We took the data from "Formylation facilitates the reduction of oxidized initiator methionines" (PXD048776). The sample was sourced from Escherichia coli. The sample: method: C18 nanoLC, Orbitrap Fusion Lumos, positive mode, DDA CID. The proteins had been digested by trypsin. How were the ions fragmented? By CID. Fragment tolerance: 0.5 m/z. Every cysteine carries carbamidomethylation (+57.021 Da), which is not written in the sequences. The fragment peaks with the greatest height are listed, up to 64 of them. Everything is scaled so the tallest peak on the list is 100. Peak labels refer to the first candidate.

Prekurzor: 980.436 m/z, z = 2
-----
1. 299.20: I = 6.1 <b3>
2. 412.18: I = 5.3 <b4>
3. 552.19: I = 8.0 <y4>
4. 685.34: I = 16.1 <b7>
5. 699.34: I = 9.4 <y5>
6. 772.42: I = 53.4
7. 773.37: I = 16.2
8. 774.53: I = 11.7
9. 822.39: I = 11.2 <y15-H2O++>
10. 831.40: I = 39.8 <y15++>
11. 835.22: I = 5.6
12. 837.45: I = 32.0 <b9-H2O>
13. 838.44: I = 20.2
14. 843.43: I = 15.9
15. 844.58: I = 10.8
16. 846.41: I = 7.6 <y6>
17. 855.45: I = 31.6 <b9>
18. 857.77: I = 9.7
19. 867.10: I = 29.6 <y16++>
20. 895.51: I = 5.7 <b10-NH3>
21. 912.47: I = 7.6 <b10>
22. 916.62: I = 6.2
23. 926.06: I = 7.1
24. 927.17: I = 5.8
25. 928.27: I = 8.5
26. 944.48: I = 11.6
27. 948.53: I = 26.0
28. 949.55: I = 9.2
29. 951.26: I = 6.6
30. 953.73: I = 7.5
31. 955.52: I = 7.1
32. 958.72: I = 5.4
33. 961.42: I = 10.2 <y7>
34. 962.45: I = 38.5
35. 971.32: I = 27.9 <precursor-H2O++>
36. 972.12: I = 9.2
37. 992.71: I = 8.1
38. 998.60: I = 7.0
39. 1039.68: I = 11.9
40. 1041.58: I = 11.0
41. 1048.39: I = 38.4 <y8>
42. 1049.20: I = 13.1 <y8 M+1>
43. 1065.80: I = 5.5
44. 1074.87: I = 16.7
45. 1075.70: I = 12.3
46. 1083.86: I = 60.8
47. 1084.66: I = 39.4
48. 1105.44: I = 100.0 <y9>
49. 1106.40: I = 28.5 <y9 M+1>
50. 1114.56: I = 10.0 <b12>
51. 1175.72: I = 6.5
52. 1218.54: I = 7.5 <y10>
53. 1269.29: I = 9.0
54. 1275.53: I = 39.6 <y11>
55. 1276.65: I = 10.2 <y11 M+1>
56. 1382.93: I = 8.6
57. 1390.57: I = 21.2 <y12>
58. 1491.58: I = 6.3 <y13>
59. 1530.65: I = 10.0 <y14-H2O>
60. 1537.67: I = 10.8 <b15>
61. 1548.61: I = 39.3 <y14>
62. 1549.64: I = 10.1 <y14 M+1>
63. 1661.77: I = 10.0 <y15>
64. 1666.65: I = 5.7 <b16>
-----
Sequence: NLALGTDGIGSDM(+15.99)FEEM(+15.99)K
Confidence: 99%
Other possibilities: none close
Cleavages seen: 15 of 17; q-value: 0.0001; Source protein: Putative aminohydrolase SsnA (ssnA, Q46812); Organism: Escherichia coli; Observed mass: 1958.857 Da; Order taken from the database: N1-L2, M17-K18